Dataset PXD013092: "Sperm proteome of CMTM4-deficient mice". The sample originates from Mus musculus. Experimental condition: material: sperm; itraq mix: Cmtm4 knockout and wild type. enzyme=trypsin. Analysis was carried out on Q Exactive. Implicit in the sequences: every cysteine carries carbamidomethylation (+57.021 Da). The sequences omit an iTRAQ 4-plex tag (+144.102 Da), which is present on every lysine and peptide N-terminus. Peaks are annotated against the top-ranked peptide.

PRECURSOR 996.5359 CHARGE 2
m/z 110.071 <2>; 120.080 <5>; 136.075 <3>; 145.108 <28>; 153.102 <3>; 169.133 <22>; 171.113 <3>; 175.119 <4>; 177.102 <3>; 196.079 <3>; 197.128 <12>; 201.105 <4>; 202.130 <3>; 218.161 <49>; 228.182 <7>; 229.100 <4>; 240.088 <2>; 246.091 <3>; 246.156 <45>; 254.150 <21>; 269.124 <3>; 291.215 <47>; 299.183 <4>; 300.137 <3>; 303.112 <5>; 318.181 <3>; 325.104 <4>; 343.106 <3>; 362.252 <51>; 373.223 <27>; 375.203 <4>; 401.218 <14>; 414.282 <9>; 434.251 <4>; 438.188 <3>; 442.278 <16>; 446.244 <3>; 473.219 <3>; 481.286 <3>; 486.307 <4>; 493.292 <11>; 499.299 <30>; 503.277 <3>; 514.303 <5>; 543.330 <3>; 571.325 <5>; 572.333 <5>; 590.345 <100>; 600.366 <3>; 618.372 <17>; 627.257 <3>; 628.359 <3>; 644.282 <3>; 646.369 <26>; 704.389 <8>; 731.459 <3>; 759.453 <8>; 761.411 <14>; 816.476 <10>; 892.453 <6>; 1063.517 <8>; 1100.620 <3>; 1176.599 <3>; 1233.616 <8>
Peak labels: 291.215 -> y1 +K | 362.252 -> y2 +A | 493.292 -> y3 +M | 590.345 -> y4 +P | 704.389 -> y5 +N | 761.411 -> y6 +G | 892.453 -> y7 +M | 1063.517 -> y9 +GN | 1176.599 -> y10 +L | 1233.616 -> y11 +G | 246.156 -> b1 +T | 442.278 -> b3 +PV | 499.299 -> b4 +G | 646.369 -> b5 +F | 759.453 -> b6 +I | 816.476 -> b7 +G | 1100.620 -> b10 +LGN | 572.333 -> y4-H2O | 481.286 -> b4-H2O | 628.359 -> b5-H2O | 218.161 -> a1 | 414.282 -> a3 | 618.372 -> a5 | 731.459 -> a6 | 169.133 -> internal-PV-CO | 171.113 -> internal-IG | 197.128 -> internal-PV | 201.105 -> internal-PM-CO | 229.100 -> internal-PM | 246.091 -> internal-NM | 254.150 -> internal-PVG | 269.124 -> internal-GNP | 300.137 -> internal-PMA | 303.112 -> internal-GNM | 318.181 -> internal-GFI | 375.203 -> internal-GFIG | 401.218 -> internal-PVGF | 514.303 -> internal-PVGFI | 571.325 -> internal-PVGFIG | 120.080 -> Imm-F | 145.108 -> cleaved tag
Assignment: TPVGFIGLGNMGNPMAK [99%]
Formula: C83[13C]6H146N22[15N]2O23S2
Calculated mass: 1991.0576 Da
Share of listed intensity explained: 86%
Measured neutral mass: 1991.057 Da
Order not shown by the fragments: P2-V3, G9-N10